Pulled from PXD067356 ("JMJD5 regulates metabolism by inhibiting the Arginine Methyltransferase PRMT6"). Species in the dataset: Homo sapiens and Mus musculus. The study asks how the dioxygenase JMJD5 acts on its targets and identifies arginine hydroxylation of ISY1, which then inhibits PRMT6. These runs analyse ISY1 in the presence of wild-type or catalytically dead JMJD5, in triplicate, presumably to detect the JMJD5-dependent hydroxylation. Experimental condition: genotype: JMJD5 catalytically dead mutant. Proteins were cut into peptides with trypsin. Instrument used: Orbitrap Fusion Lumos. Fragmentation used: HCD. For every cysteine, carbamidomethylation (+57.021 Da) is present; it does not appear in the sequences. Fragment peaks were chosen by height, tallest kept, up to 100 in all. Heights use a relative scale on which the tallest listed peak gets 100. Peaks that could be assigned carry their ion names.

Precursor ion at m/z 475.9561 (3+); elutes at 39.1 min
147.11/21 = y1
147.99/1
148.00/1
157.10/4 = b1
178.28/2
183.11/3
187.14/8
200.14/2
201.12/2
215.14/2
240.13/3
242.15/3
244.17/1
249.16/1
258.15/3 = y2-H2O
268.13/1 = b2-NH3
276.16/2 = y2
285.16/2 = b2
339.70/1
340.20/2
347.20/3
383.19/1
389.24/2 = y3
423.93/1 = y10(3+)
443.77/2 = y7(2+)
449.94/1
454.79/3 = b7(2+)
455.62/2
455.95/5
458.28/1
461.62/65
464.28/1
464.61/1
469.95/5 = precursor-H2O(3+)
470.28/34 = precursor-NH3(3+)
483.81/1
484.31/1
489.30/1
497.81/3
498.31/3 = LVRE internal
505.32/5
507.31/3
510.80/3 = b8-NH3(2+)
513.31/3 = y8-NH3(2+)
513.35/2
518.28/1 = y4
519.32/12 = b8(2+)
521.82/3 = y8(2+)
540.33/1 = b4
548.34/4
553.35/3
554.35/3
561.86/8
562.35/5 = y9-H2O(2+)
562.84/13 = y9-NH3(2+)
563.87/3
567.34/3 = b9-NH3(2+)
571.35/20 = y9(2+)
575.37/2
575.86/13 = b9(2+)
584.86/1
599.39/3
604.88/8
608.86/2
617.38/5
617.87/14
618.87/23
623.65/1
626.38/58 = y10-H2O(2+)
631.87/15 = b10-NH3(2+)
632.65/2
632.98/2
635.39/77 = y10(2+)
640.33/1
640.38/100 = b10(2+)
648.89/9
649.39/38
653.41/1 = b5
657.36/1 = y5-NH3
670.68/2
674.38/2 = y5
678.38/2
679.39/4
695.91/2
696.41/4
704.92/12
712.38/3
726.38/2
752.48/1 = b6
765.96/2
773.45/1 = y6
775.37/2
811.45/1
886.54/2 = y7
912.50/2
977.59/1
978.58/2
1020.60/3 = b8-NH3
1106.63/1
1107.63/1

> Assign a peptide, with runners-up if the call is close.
{"(+43.01)-IQVRLVRELEK": "85%"}